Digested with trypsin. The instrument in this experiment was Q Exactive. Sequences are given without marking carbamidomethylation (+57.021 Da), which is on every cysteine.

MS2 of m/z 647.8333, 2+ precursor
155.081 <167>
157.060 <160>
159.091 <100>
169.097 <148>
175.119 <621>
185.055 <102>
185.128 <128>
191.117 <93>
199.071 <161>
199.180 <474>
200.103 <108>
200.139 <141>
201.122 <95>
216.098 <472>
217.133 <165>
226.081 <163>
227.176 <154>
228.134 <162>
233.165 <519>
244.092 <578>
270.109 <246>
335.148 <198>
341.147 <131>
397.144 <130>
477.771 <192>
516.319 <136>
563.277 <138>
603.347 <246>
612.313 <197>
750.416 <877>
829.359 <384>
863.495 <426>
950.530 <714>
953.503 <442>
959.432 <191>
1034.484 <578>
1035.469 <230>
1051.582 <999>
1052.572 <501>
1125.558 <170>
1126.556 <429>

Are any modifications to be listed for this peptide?
No.

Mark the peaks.
175.119 (y1) | 201.122 (internal-SL) | 216.098 (a2) | 226.081 (b2-H2O) | 244.092 (b2) | 516.319 (y4) | 603.347 (y5) | 750.416 (y6) | 863.495 (y7) | 950.530 (y8) | 1051.582 (y9)

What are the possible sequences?
NETSLFSEIVR - secure

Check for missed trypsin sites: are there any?
No missed cleavages.